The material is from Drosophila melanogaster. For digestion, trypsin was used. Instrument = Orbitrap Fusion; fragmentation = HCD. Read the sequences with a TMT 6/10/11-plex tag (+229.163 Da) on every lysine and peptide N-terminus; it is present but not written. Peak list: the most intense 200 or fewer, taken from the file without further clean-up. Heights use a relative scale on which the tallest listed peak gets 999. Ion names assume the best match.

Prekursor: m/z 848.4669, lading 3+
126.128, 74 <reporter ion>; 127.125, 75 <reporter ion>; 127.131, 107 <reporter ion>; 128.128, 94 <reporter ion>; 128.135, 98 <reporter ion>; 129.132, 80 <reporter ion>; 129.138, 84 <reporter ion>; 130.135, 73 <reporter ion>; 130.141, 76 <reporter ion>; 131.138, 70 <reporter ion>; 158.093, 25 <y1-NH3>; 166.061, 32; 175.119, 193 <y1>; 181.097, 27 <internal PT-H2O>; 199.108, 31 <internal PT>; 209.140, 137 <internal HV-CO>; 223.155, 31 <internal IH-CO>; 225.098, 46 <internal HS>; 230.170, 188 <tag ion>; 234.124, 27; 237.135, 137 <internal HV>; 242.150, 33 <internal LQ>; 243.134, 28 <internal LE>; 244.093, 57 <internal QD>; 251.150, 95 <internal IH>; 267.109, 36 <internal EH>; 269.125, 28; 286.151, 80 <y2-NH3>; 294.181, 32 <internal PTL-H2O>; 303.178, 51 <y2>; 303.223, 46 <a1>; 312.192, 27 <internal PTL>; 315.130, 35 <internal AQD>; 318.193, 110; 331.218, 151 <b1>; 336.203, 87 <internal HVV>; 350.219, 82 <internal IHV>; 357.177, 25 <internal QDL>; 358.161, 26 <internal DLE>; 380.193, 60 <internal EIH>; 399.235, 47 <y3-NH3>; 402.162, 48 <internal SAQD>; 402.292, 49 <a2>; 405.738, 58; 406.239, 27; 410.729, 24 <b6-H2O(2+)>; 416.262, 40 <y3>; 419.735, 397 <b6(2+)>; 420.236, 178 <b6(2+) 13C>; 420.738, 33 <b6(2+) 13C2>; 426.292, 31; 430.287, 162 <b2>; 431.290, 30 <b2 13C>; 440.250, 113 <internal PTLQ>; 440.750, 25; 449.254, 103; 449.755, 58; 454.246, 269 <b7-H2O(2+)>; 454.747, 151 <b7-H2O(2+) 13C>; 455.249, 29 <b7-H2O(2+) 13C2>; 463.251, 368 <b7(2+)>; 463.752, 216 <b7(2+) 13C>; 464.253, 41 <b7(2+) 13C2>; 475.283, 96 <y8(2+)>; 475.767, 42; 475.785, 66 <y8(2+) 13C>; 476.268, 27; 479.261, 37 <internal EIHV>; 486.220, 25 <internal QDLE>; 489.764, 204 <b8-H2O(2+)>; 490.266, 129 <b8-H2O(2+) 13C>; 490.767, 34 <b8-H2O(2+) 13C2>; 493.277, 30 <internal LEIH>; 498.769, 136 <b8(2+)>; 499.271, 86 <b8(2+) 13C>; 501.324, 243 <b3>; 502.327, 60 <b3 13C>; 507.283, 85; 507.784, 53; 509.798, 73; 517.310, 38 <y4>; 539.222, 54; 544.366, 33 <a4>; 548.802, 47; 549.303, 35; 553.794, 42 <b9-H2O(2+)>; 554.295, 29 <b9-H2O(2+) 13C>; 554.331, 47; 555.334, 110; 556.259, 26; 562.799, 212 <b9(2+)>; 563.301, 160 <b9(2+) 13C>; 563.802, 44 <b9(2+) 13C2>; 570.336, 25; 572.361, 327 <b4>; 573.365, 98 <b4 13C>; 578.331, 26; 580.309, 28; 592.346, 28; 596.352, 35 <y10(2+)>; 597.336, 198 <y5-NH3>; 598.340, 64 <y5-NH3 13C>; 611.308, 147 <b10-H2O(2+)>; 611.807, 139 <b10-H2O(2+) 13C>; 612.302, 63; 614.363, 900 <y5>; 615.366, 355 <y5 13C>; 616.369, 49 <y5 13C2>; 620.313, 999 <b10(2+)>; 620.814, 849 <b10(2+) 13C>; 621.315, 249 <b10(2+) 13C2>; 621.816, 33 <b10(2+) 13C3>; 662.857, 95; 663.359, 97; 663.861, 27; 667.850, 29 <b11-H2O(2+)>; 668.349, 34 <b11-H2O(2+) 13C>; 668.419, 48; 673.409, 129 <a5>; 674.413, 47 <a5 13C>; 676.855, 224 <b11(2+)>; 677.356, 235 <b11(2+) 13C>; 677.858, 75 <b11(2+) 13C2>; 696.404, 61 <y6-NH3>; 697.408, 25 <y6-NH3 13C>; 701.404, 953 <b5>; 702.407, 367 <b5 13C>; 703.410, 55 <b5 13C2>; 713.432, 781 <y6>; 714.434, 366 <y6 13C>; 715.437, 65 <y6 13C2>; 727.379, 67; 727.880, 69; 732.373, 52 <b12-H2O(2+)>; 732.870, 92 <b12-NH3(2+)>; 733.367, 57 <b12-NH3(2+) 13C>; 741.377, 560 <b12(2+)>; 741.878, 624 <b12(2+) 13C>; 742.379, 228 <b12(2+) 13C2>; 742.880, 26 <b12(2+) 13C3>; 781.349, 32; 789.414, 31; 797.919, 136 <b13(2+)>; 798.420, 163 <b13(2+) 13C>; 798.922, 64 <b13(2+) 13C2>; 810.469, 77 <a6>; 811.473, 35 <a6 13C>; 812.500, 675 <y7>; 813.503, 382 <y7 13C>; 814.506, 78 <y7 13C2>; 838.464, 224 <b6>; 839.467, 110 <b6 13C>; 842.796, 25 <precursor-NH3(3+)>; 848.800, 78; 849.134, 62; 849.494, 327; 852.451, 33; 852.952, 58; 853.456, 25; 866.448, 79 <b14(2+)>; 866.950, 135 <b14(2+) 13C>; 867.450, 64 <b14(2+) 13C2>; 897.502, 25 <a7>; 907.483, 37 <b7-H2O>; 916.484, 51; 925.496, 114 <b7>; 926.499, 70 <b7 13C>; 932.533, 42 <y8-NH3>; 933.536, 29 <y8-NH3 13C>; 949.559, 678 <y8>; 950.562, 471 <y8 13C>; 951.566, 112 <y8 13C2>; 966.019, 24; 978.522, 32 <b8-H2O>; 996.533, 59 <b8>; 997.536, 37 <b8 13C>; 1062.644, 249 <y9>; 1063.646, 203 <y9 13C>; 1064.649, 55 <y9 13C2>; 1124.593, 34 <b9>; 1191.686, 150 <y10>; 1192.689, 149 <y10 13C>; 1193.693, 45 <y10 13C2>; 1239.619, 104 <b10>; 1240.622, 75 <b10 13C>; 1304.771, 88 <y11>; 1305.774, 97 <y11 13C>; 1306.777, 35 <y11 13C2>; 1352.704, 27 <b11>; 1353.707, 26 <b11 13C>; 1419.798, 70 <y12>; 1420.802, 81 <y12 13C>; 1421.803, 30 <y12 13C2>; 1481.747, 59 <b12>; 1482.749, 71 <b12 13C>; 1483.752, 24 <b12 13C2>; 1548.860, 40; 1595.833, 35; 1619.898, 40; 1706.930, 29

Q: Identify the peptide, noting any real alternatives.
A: TVAAEHSAQDLEIHVVPTLQR
Estimated confidence: high

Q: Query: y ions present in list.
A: y1, y2, y3, y4, y5, y6, y7, y8, y9, y10, y11 and y12.

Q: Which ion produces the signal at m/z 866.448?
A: The ion at m/z 866.448 is b14(2+), corresponding to the first 14 residues (TVAAEHSAQDLEIH), charge 2+.